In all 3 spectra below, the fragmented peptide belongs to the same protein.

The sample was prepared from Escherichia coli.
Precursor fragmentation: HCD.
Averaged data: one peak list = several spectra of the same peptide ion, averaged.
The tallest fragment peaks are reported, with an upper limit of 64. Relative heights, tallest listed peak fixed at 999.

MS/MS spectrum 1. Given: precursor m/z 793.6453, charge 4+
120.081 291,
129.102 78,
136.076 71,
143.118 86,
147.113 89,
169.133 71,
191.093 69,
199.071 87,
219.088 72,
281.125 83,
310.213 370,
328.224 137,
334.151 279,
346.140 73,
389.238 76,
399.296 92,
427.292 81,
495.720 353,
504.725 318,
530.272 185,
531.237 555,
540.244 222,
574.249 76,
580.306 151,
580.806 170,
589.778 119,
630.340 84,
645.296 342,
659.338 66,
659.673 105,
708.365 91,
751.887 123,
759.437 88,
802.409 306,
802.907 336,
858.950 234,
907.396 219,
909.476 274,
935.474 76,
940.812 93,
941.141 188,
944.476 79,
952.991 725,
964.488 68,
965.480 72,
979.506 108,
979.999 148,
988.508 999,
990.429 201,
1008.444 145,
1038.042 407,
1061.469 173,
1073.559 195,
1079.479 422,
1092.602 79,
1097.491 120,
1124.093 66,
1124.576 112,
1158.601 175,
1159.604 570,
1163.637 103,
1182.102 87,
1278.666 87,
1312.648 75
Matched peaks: 120.081 = imm(F), 129.102 = y1-H2O+, 136.076 = imm(Y), 147.113 = y1+, 281.125 = b2+, 334.151 = b3-H2O+, 389.238 = y3+, 504.725 = b9-H2O++, 530.272 = b5-H2O+, 540.244 = b10-H2O++, 574.249 = int PVDFD, 589.778 = b11-H2O++, 645.296 = b6-H2O+, 659.338 = y18+++, 659.673 = y18+++ iso1, 708.365 = y12++, 751.887 = y13++, 759.437 = y6+, 802.409 = y14++, 802.907 = y14++ iso1, 858.950 = y15++, 907.396 = b8-H2O+, 909.476 = y16++, 940.812 = y26+++, 941.141 = y26+++ iso1, 944.476 = y17-NH3++, 952.991 = y17++, 964.488 = y27+++, 979.506 = y18-H2O++, 979.999 = y18-NH3++, 988.508 = y18++, 1008.444 = b9-H2O+, 1038.042 = y19++, 1073.559 = y20++, 1079.479 = b10-H2O+, 1092.602 = y9+, 1097.491 = b10+, 1124.093 = y21++, 1124.576 = y21++ iso1, 1163.637 = y10+, 1278.666 = y11+, 1312.648 = y24++
Best hit: TH[Acetyl]APVDFDTAVASTITSHDAGYINKQLEK [0.99]

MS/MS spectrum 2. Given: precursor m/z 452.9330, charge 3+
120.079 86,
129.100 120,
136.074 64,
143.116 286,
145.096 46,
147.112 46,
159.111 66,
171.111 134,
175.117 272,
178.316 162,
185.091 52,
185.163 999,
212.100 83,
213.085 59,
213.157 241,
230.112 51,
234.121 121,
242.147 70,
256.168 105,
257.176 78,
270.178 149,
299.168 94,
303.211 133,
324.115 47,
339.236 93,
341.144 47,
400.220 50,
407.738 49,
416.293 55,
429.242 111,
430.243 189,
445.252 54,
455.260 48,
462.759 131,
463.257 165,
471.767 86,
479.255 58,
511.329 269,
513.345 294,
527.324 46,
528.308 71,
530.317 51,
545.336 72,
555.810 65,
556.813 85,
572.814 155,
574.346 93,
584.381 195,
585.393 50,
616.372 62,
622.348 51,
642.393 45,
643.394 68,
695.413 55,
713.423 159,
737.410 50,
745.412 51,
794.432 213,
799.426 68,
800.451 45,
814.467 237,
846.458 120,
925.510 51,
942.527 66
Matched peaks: 143.116 = int GL-CO, 171.111 = int GL, 175.117 = y1+, 185.163 = a2+, 212.100 = int QT-H2O, 213.157 = b2+, 230.112 = int QT, 242.147 = int LQ, 257.176 = y4++, 270.178 = b3+, 299.168 = int GLQ, 303.211 = y2+, 339.236 = int PLK, 400.220 = int GLQT, 416.293 = y3+, 513.345 = y4+, 572.814 = y10++, 584.381 = y5+, 585.393 = y5+ iso1, 622.348 = y11++, 745.412 = y6+, 846.458 = y7+
Best hit: IVGLQTE[Dioxidation]APLKR [0.99]

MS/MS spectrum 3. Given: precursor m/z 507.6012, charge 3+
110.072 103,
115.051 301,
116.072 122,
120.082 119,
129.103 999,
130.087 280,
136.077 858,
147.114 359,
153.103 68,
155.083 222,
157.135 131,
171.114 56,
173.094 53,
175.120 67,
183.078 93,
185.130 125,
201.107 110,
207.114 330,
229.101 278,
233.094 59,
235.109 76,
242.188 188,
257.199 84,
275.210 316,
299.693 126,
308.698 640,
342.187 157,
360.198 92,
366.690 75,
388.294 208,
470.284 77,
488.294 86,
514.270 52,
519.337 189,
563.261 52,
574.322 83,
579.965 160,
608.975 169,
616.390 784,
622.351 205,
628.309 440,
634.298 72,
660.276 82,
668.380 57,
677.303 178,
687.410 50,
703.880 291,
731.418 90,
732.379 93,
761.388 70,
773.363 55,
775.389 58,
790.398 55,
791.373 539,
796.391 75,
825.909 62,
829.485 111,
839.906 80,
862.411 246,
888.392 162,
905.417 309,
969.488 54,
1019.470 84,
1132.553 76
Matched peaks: 115.051 = b1+, 129.103 = y1-H2O+, 130.087 = y1-NH3+, 136.077 = imm(Y), 147.114 = y1+, 201.107 = int PM-CO, 229.101 = int PM, 242.188 = int IK, 257.199 = y2-H2O+, 275.210 = y2+, 308.698 = y5++, 342.187 = int PMI, 388.294 = y3+, 470.284 = int PMIK, 514.270 = int RELD, 519.337 = y4+, 563.261 = int YNRE, 616.390 = y5+, 622.351 = y10++, 660.276 = b5-NH3+, 677.303 = b5+, 703.880 = y11++, 731.418 = y6+, 773.363 = b6-NH3+, 888.392 = b7-NH3+, 905.417 = b7+
Best hit: [Carbamyl]-AYNRELDPMIKK [0.99]

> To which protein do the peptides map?
Formate acetyltransferase 1 (pflB, P09373).

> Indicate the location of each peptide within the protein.
THAPVDFDTAVASTITSHDAGYINKQLEK (68-96), IVGLQTEAPLKR (97-108), AYNRELDPMIKK (125-136).

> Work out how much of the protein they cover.
The sequence coverage is 53 of 760 residues, equal to 7%.